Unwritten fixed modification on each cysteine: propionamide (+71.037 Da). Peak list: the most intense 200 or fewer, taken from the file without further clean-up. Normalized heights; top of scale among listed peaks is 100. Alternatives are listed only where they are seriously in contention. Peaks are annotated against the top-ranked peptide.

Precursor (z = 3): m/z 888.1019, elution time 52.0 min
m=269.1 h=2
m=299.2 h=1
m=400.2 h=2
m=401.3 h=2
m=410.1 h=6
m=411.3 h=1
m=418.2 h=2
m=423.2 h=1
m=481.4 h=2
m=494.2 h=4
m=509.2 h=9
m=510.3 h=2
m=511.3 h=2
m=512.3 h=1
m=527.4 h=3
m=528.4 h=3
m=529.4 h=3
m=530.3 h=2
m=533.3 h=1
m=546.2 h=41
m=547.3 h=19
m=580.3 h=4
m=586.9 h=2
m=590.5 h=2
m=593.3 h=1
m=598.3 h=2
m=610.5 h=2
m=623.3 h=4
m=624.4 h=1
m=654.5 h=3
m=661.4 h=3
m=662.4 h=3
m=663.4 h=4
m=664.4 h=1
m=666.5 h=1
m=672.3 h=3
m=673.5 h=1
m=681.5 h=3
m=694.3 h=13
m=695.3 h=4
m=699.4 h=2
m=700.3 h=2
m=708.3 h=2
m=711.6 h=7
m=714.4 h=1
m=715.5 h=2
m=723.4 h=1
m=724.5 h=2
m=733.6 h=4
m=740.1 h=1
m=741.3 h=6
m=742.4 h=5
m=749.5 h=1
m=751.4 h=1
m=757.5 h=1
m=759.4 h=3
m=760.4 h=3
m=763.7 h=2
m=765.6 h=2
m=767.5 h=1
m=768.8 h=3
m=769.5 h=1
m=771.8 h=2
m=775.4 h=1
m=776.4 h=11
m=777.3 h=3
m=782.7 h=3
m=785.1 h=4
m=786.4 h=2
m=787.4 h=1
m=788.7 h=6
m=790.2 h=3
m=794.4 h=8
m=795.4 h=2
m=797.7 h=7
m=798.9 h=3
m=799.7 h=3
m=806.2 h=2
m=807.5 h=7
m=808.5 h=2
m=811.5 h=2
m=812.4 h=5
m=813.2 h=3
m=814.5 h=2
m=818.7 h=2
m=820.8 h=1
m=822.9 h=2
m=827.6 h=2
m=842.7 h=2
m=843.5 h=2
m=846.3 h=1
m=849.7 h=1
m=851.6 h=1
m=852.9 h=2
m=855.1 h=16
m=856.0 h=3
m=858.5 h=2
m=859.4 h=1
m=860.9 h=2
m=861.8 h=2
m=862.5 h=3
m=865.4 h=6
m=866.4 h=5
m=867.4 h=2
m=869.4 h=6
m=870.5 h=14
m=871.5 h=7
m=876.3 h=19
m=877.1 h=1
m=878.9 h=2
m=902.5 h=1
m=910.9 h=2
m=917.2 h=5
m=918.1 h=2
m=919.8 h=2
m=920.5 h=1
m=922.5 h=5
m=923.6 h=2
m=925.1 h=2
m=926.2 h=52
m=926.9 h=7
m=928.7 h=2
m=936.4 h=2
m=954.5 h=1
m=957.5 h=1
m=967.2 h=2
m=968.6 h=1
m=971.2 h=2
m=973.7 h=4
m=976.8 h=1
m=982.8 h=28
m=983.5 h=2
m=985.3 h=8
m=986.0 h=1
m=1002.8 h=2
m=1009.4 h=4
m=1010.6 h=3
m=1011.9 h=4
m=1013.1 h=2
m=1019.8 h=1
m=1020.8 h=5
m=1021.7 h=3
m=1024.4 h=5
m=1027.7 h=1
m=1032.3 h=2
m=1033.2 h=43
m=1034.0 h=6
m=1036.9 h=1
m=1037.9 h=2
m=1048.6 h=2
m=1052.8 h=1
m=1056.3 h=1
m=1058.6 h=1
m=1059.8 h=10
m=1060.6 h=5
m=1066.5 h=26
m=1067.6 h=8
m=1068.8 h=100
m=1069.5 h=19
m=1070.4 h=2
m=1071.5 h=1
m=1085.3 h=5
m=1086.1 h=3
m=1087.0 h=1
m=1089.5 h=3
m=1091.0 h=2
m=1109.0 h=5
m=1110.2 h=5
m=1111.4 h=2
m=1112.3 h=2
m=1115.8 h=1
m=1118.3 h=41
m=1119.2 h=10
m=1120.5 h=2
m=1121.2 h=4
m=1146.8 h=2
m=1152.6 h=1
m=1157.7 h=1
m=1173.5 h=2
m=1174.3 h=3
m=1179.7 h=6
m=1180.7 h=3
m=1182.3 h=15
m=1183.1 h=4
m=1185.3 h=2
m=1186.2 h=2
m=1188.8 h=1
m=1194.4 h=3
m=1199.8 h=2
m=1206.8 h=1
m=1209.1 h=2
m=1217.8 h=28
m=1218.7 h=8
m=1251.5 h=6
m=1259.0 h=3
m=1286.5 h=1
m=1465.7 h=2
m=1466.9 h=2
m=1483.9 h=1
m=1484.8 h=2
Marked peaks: y(4) at 494.2 | y(5) at 623.3 | y(6) at 694.3 | y(7) at 807.5 | y(8) at 922.5 | y(9) at 1009.4 | y(10) at 1066.5 | y(16)++ at 855.1 | y(18)++ at 926.2 | y(19)++ at 982.8 | y(20)++ at 1033.2 | y(21)++ at 1068.8 | y(22)++ at 1118.3 | y(23)++ at 1182.3 | y(24)++ at 1217.8 | b(5) at 527.4 | b(6) at 598.3 | b(7) at 699.4 | b(8) at 812.4 | b(11) at 1069.5 | b(20)++ at 985.3 | b(5)-H2O at 509.2 | b(8)-H2O at 794.4 | y(21)-H2O++ or y(21)-NH3++ at 1059.8 | b(5)-H2O M+1 at 510.3 | y(5) M+1 at 624.4 | y(6) M+1 at 695.3 | b(8)-H2O M+1 at 795.4 | y(7) M+1 at 808.5 | b(8) M+1 at 813.2 | y(8) M+1 at 923.6 | y(10) M+1 at 1067.6 | b(11) M+1 at 1070.4
Top candidate: EVAQVATIAAN(+0.98)GDNKIGSDIAEAM(+15.99)EK - 99%
Monoisotopic mass: 2661.2803 Da
Precursor mass error: +1.3 ppm
Matched intensity: 48%
Bonds covered: 16 of 25
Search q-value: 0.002

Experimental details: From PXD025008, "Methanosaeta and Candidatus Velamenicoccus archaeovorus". Experimental condition: run type: fraction series; organism: Methanosaeta and Candidatus Velamenicoccus archaeovorus (enrichment culture); material: cells; medium: methanogenic medium with limonene as carbon source; extract: 10 000 S pellet (10kS cells); fraction: gel slice 04. Peptides were generated by digestion with trypsin. Instrument: LTQ Orbitrap Velos (fragmentation by CID). Fragments were measured at unit resolution, so match them within 0.5 m/z.